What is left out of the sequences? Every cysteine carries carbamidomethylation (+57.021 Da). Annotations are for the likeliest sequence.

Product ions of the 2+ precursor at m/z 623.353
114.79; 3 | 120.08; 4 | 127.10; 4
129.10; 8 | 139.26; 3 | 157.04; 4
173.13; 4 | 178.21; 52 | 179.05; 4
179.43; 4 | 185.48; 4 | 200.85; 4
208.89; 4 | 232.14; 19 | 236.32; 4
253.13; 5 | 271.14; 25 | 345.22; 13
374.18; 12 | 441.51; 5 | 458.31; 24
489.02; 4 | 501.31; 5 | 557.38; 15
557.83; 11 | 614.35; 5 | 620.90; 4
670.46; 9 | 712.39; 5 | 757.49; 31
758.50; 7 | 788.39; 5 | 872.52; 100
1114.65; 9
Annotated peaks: y2 (232.14), y3 (345.22), y4 (458.31), y5 (557.38), y6 (670.46), y7 (757.49), y8 (872.52), y9 (1114.65), y9 2+ (557.83), b2 (374.18), b6 (788.39), precursor-H2O 2+ (614.35)
Likeliest peptide: MK[GG]DSLVLLGR
Confidence in the match: confident
Mods: a diglycine remnant of ubiquitin on K2 | Elemental formula: C53H96N16O16S | Matched intensity: 60% | Bonds covered: 8 of 9 | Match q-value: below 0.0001 | Organism: Homo sapiens | Observed mass: 1244.691 Da | Residues the ladder does not order: G9-R10

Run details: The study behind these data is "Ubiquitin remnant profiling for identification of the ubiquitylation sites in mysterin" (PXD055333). Derived from Homo sapiens. Recorded for this sample: strain: HEK293T; material: cells; genotype: mysterin RING finger mutant (H4014N) overexpression; extract: K-ε-GG ubiquitin remnant peptide enrichment. The digest was prepared with trypsin. The fragmentation method was HCD, and the measurements were made on Orbitrap Fusion Lumos.